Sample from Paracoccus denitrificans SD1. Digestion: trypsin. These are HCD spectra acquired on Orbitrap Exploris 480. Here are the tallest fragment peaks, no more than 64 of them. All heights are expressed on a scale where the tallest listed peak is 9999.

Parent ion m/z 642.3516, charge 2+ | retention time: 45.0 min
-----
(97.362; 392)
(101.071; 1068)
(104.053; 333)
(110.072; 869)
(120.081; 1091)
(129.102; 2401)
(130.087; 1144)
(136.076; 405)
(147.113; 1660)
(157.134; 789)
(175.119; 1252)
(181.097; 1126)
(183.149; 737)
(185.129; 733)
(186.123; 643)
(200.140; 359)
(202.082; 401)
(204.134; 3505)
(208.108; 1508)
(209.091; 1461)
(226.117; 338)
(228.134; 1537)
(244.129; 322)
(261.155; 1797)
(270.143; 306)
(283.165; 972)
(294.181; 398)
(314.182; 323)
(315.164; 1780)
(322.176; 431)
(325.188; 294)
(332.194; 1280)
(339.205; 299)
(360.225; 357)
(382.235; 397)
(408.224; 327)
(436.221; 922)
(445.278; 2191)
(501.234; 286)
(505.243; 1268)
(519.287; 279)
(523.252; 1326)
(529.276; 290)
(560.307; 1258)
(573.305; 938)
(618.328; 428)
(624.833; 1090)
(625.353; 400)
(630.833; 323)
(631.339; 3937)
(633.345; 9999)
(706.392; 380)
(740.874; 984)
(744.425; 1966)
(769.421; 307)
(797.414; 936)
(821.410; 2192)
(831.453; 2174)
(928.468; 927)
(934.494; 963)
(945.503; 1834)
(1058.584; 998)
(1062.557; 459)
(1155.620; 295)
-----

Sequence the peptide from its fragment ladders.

A neutral mass of 1282.689 Da follows from the precursor at m/z 642.3516 with charge 2+.

y ladder, starting at 19.018 for water plus a proton, read from the C-terminus:
y1 147.113: +128.095 = K
y2 204.134: +57.021 = G
y3 332.194: +128.060 = Q
y4 445.278: +113.084 = L/I
y5 560.307: +115.029 = D
y6 631.339: +71.032 = A
y7 744.425: +113.086 = L/I
y8 831.453: +87.028 = S
y9 945.503: +114.050 = N
y10 1058.584: +113.081 = L/I
y11 1155.620: +97.036 = P
Spacing between the final y ion and MH+: 128.08 = Q

Stepping through the b ions from the N-terminus, beginning from a proton (1.007):
b2 226.117: +225.110 = possibly P + Q
b3 339.205: +113.088 = L/I

We match the spectrum to QPINSLADLQGK, calculated mass 1282.688 Da. The ladders do not distinguish L from I.

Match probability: 99%
Labelled peaks:
m/z 101.071: a1
m/z 129.102: y1-H2O
m/z 130.087: y1-NH3
m/z 147.113: y1
m/z 157.134: LA-CO internal
m/z 185.129: LA internal
m/z 186.123: y2-H2O
m/z 200.140: IN-CO internal
m/z 202.082: NS internal
m/z 204.134: y2
m/z 208.108: b2-H2O
m/z 209.091: b2-NH3
m/z 226.117: b2
m/z 228.134: IN internal
m/z 314.182: y3-H2O
m/z 315.164: y3-NH3
m/z 322.176: b3-NH3
m/z 325.188: PIN internal
m/z 332.194: y3
m/z 339.205: b3
m/z 436.221: b4-NH3
m/z 445.278: y4
m/z 523.252: b5-NH3
m/z 560.307: y5
m/z 631.339: y6
m/z 633.345: p-H2O++
m/z 706.392: b7-H2O
m/z 744.425: y7
m/z 821.410: b8-H2O
m/z 831.453: y8
m/z 928.468: y9-NH3
m/z 934.494: b9-H2O
m/z 945.503: y9
m/z 1058.584: y10
m/z 1062.557: b10-H2O
m/z 1155.620: y11